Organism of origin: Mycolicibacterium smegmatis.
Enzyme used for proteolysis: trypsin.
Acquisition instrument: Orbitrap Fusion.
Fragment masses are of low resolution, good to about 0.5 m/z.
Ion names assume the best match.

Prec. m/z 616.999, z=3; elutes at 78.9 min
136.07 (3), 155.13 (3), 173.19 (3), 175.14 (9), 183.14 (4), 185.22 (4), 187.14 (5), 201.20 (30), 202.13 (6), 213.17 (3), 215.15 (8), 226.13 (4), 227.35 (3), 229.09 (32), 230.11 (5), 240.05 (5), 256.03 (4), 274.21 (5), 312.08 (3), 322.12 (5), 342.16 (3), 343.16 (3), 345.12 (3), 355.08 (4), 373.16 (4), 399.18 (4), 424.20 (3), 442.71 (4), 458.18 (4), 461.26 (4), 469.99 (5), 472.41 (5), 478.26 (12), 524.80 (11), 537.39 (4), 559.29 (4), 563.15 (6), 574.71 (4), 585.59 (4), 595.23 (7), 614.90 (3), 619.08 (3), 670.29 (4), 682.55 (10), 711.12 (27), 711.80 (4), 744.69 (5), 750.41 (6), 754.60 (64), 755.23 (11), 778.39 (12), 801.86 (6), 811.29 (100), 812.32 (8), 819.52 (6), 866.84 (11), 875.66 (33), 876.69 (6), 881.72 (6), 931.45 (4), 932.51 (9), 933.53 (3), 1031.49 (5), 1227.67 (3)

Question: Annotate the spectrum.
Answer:
175.14 y1
322.12 y2
478.26 y3
524.80 y9(2+)
682.55 y12(2+)
711.12 y13(2+)
754.60 y14(2+)
811.29 y15(2+)
875.66 y16(2+)
229.09 b2
342.16 b3
215.15 b4(2+)
461.26 y3-NH3
932.51 y8-NH3
755.23 b15-H2O(2+)
201.20 a2
866.84 y16-H2O(2+) or y16-NH3(2+)
933.53 y8-NH3+i

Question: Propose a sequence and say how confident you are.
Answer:
1. VEISGESVVLAATDRFR	very strong

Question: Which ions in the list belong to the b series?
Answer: b2, b3 and b4.

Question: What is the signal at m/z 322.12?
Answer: The annotation at m/z 322.12 is y2, which stands for the last 2 residues (FR), charge 1+.